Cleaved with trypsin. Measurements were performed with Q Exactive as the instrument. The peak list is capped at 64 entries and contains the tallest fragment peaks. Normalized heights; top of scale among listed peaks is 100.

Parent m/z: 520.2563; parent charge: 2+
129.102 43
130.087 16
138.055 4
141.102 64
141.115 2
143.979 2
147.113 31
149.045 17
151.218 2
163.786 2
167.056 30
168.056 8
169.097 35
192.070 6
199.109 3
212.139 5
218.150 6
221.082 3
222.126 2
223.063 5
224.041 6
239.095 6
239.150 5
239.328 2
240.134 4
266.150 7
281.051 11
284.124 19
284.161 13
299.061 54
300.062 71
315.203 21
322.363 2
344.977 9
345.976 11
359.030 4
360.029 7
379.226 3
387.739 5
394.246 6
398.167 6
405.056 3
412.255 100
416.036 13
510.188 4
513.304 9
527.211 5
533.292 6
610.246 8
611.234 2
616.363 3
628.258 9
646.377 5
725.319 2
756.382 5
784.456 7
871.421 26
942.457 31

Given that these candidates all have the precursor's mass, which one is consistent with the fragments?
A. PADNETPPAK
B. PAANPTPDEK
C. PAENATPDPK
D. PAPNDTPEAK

Answer: A
For the b and y ions, the match counts are 12 for A, 5 for B, 4 for C and 6 for D.

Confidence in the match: secure
Fragment annotation: 147.113 [y1+]; 218.150 [y2+]; 315.203 [y3+]; 412.255 [y4+]; 513.304 [y5+]; 871.421 [y8+]; 942.457 [y9+]; 169.097 [b2+]; 284.124 [b3+]; 398.167 [b4+]; 527.211 [b5+]; 628.258 [b6+]; 129.102 [y1-H2O+]; 130.087 [y1-NH3+]; 394.246 [y4-H2O+]; 510.188 [b5-NH3+]; 610.246 [b6-H2O+]; 611.234 [b6-NH3+]; 141.102 [a2+]; 199.109 [int TP]; 266.150 [int PPA]